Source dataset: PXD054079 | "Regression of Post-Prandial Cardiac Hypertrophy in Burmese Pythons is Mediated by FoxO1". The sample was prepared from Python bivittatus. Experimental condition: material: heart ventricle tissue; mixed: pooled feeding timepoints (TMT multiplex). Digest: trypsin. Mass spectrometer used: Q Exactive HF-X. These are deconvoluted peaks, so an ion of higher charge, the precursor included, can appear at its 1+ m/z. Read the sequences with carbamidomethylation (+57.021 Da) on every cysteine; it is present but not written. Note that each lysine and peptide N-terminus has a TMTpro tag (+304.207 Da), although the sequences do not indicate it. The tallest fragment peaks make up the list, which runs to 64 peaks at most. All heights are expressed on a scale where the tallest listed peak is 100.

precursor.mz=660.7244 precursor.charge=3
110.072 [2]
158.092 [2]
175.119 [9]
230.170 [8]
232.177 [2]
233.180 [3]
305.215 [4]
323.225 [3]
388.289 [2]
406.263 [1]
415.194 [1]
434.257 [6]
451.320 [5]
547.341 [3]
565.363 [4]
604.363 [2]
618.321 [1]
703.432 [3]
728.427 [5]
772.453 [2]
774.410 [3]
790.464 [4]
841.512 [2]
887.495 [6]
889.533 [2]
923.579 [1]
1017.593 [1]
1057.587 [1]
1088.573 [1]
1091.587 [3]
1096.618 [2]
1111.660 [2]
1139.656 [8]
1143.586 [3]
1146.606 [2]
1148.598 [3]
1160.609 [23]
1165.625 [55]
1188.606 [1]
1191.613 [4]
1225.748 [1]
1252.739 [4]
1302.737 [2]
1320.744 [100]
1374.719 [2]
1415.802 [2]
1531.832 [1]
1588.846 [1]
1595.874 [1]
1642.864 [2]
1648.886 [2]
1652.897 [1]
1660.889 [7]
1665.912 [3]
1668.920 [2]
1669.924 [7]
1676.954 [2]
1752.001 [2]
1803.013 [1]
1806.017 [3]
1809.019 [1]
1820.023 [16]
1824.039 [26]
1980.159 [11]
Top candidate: GKESEIYNK [good]
Modified residues: only the fixed ones
Monoisotopic mass: 1979.1509 Da
Bond coverage: 5 of 8
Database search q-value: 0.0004
Taxon: Python bivittatus
Order not fixed by the main ion series: G1-E3, S4-E5
Peak annotations:
305.22,intact tag
451.32,y1
565.36,y2
728.43,y3
841.51,y4
923.58,b3
1057.59,y6
1111.66,a5
1139.66,b5
1252.74,b6
1415.80,b7
1980.16,prec